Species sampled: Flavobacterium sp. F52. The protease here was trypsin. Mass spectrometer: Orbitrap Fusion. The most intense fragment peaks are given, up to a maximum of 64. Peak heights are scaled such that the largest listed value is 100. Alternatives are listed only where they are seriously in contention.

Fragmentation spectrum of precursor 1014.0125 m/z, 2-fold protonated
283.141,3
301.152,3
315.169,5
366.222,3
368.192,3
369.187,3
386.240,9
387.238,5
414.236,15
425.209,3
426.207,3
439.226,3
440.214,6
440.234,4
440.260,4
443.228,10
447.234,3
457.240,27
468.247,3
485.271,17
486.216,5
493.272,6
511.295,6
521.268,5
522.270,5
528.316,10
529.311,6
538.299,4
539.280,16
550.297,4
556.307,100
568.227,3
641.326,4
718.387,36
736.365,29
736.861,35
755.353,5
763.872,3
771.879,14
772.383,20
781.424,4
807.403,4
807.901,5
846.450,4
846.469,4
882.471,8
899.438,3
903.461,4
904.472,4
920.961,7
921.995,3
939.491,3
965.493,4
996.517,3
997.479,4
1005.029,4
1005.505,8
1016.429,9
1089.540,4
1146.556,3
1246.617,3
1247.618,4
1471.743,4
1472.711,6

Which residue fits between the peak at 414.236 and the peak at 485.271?
Gap of 71.035 observed, consistent with residue mass 71.037 for alanine (A).

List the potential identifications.
VSNIAAPQTGGQGQPAGGAFAK, secure, 99%

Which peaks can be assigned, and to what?
283.14: b3-H2O+
301.15: b3+
368.19: internal-AAPQ
386.24: a4+
414.24: b4+
468.25: b5-NH3+
485.27: b5+
493.27: y5+
528.32: a6+
538.30: b6-H2O+
539.28: b6-NH3+
550.30: y6+
556.31: b6+
718.39: y8+
736.37: y16++
736.86: y16++ isotope
771.88: y17++
772.38: y17++ isotope
781.42: b8+
807.40: y18++
807.90: y18++ isotope
846.45: y9+
882.47: b9+
903.46: y10+
920.96: y20++
939.49: b10+
996.52: b11+
1005.03: parent-H2O++
1005.51: parent-NH3++
1246.62: y14+
1247.62: y14+ isotope
1471.74: y16+